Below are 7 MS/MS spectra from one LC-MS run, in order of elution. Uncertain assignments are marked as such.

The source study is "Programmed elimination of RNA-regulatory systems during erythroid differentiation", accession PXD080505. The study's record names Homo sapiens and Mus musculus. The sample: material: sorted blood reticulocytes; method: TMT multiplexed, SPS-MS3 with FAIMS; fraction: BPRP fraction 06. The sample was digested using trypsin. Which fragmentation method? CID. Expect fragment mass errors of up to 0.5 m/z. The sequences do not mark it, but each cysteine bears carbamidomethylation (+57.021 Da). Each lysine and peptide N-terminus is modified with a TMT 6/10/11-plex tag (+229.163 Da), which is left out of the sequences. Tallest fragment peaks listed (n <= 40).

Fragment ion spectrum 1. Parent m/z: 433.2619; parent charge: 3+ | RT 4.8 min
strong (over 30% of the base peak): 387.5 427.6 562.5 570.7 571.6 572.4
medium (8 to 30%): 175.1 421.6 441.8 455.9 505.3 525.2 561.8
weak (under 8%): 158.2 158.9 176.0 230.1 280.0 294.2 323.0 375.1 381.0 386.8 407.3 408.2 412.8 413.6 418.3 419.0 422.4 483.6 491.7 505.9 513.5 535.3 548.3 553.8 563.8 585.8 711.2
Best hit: KGEHVNR
Assignment confidence: probable
Calculated monoisotopic mass: 1296.7668 Da | Precursor error: -2.3 ppm | Source protein: E3 ubiquitin-protein ligase RNF213 (Rnf213, E9Q555) | Precursor neutral mass: 1296.764 Da | Order not fixed by the main ion series: G2-E3
Fragment matches:
m/z 175.1: y1
m/z 387.5: b3(2+)
m/z 427.6: p-H2O(3+)
m/z 455.9: b4(2+)
m/z 505.3: b5(2+)
m/z 525.2: y4
m/z 562.5: b6(2+)
m/z 711.2: y6

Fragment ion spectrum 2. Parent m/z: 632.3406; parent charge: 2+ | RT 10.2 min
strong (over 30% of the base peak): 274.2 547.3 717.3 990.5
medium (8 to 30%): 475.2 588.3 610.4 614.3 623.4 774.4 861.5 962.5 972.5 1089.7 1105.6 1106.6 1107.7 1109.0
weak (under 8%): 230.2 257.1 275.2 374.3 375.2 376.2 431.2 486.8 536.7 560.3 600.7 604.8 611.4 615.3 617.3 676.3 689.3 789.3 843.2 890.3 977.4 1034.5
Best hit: GSTLEGSEVR
Assignment confidence: confident
Calculated monoisotopic mass: 1262.6669 Da | Precursor error: -0.2 ppm | Source protein: Eukaryotic translation initiation factor 2D (Eif2d, Q61211) | Precursor neutral mass: 1262.667 Da | Order not fixed by the main ion series: none
Fragment matches:
m/z 257.1: y2-NH3
m/z 274.2: y2
m/z 374.3: b2
m/z 475.2: b3
m/z 547.3: y5
m/z 560.3: a4
m/z 588.3: b4
m/z 623.4: p-H2O(2+)
m/z 676.3: y6
m/z 717.3: b5
m/z 774.4: b6
m/z 789.3: y7
m/z 861.5: b7
m/z 890.3: y8
m/z 962.5: a8
m/z 972.5: b8-H2O
m/z 977.4: y9
m/z 990.5: b8
m/z 1089.7: b9

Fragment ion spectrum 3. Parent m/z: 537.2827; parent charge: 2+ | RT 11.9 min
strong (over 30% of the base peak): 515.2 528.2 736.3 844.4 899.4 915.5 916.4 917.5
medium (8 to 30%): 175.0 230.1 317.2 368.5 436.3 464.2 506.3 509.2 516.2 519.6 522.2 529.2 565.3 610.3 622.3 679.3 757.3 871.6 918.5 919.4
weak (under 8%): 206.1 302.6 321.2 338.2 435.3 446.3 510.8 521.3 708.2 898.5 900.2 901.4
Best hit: SFTGGGYR
Assignment confidence: confident
Calculated monoisotopic mass: 1072.5504 Da | Precursor error: +0.4 ppm | Precursor neutral mass: 1072.551 Da | Order not fixed by the main ion series: none
Fragment matches:
m/z 175.0: y1
m/z 317.2: b1
m/z 321.2: y2-NH3
m/z 338.2: y2
m/z 436.3: a2
m/z 446.3: b2-H2O
m/z 464.2: b2
m/z 509.2: y5
m/z 528.2: p-H2O(2+)
m/z 565.3: b3
m/z 610.3: y6
m/z 622.3: b4
m/z 679.3: b5
m/z 736.3: b6
m/z 757.3: y7
m/z 899.4: b7
m/z 900.2: b7 isotope

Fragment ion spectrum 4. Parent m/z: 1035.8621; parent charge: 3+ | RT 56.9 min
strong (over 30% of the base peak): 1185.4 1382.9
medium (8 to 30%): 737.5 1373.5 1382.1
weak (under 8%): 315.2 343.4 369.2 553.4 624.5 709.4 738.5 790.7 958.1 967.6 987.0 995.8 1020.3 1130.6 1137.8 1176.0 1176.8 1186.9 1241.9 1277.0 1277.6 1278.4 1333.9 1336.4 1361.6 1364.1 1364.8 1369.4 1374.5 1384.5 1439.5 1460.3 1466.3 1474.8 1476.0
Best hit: LPLALPPASQGCSSGGSGSSAGGSGNPRPPR
Assignment confidence: possible
Precursor neutral mass: 3104.564 Da
Fragment matches:
m/z 343.4: b1
m/z 553.4: b3
m/z 624.5: b4
m/z 737.5: b5
m/z 738.5: b5 isotope
m/z 790.7: y26(3+)
m/z 1176.0: y26-H2O(2+)
m/z 1185.4: y26(2+) or b25(2+)
m/z 1241.9: y27(2+)
m/z 1277.0: y28(2+)
m/z 1333.9: y29(2+)
m/z 1369.4: b28(2+)
m/z 1373.5: y30-H2O(2+)
m/z 1382.1: y30(2+)

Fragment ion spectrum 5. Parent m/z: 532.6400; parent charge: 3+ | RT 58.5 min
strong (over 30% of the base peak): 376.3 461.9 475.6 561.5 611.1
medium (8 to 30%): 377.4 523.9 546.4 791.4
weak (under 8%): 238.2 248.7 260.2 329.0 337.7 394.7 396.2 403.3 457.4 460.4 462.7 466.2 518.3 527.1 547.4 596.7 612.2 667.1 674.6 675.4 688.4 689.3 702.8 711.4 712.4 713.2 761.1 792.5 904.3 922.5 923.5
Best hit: VMPAYMQAVK
Assignment confidence: confident
Calculated monoisotopic mass: 1594.8981 Da | Precursor error: +0.1 ppm | Source protein: Importin-4 (Ipo4, Q8VI75) | Precursor neutral mass: 1594.898 Da | Order not fixed by the main ion series: V1-M2, P3-Y5
Fragment matches:
m/z 337.7: y4(2+)
m/z 376.3: y1
m/z 377.4: y1 isotope
m/z 396.2: b5(2+)
m/z 403.3: y5(2+)
m/z 457.4: y2-H2O
m/z 460.4: b2
m/z 461.9: b6(2+)
m/z 475.6: y2
m/z 546.4: y3
m/z 547.4: y3 isotope
m/z 561.5: b8(2+)
m/z 611.1: b9(2+)
m/z 674.6: y4
m/z 791.4: b5
m/z 792.5: b5 isotope
m/z 922.5: b6
m/z 923.5: b6 isotope

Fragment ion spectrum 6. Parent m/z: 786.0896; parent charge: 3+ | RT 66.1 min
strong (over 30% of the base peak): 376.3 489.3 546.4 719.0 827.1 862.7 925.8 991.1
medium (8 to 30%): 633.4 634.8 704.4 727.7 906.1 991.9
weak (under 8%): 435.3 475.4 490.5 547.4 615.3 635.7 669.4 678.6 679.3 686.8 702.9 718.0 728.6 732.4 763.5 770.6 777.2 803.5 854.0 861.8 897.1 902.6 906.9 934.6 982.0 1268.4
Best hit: AENGFQDNYSVVVASGLK
Assignment confidence: confident
Calculated monoisotopic mass: 2355.2476 Da | Precursor error: -0.3 ppm | Precursor neutral mass: 2355.247 Da | Order not fixed by the main ion series: A1-Y9
Fragment matches:
m/z 376.3: y1
m/z 489.3: y2
m/z 546.4: y3
m/z 547.4: y3 isotope
m/z 615.3: y4-H2O
m/z 633.4: y4
m/z 634.8: b9(2+)
m/z 669.4: b10-H2O(2+)
m/z 678.6: b10(2+)
m/z 704.4: y5
m/z 719.0: b11-H2O(2+)
m/z 727.7: b11(2+)
m/z 803.5: y6
m/z 827.1: b13(2+)
m/z 862.7: b14(2+)
m/z 897.1: b15-H2O(2+)
m/z 902.6: y7
m/z 906.1: b15(2+)
m/z 934.6: b16(2+)
m/z 982.0: b17-H2O(2+)
m/z 991.1: b17(2+)
m/z 1268.4: b9

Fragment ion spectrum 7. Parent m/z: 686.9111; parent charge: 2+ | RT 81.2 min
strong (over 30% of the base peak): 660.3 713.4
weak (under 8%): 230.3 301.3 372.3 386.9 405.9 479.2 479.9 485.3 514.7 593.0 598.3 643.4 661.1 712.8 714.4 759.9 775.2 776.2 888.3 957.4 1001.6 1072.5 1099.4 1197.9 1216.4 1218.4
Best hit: AALLDPFAAVR
Assignment confidence: confident
Calculated monoisotopic mass: 1371.8077 Da | Precursor error: -0.1 ppm | Source protein: Dynein axonemal assembly factor 5 (Dnaaf5, B9EJR8) | Precursor neutral mass: 1371.808 Da | Order not fixed by the main ion series: P6-F7, A8-R11
Fragment matches:
m/z 301.3: b1
m/z 372.3: b2
m/z 485.3: b3
m/z 598.3: b4
m/z 660.3: y6
m/z 713.4: b5
m/z 714.4: b5 isotope
m/z 888.3: y8
m/z 957.4: b7
m/z 1072.5: y10